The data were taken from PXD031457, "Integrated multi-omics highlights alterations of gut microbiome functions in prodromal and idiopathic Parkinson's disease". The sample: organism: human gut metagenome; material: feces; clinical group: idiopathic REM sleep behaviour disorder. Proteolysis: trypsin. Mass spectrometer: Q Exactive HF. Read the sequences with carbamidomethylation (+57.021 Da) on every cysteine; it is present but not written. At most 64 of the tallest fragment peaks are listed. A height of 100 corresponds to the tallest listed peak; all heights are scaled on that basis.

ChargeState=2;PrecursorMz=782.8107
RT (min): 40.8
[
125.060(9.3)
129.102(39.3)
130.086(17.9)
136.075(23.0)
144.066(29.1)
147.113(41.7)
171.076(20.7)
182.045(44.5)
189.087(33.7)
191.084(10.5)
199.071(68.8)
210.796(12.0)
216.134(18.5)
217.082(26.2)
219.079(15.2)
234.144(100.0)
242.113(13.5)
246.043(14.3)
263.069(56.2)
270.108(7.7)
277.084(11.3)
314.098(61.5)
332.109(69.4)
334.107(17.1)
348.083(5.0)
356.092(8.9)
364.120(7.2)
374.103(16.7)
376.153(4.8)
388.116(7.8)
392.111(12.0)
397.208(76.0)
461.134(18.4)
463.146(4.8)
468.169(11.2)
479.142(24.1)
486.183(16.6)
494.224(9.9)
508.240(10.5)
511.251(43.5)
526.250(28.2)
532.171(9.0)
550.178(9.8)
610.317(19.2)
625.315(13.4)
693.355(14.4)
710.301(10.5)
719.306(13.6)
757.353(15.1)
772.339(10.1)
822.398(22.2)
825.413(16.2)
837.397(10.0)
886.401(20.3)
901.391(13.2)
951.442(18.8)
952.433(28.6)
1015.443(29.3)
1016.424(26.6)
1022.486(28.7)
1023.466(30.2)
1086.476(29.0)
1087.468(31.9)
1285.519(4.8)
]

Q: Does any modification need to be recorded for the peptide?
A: Yes, it is modified: oxidation on M4 and oxidation on M8.

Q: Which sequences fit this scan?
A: {"DTDM[+15.9949]AEEM[+15.9949]VNYSK": "99%"}

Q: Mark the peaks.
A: {"234.144": "y2", "397.208": "y3", "332.109": "b3", "199.071": "b2-H2O", "314.098": "b3-H2O", "263.069": "int. DM[+15.9949]", "511.251": "y4", "147.113": "y1", "129.102": "y1-H2O", "189.087": "a2", "1015.443": "y8", "1086.476": "y9", "217.082": "b2", "479.142": "b4", "136.075": "Imm-Y", "822.398": "y7-CH4SO", "886.401": "y7", "610.317": "y5", "951.442": "y8-CH4SO", "216.134": "y2-H2O", "461.134": "b4-H2O", "130.086": "y1-NH3", "334.107": "int. DM[+15.9949]A", "486.183": "b5-CH4SO", "219.079": "int. M[+15.9949]A", "757.353": "y6", "693.355": "y6-CH4SO", "277.084": "int. EM[+15.9949]", "191.084": "int. M[+15.9949]A-CO", "494.224": "y4-NH3", "550.178": "b5", "532.171": "b5-H2O", "364.120": "int. TDM[+15.9949]", "463.146": "int. DM[+15.9949]AE", "376.153": "int. EM[+15.9949]V"}

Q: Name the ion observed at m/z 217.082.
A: At m/z 217.082: b2, corresponding to the first 2 residues (DT), charge 1+.

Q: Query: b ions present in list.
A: b2, b3, b4 and b5.

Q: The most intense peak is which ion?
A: At m/z 234.144 the ion is y2, which denotes the last 2 residues (SK), charge 1+.

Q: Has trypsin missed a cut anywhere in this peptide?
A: No site was missed.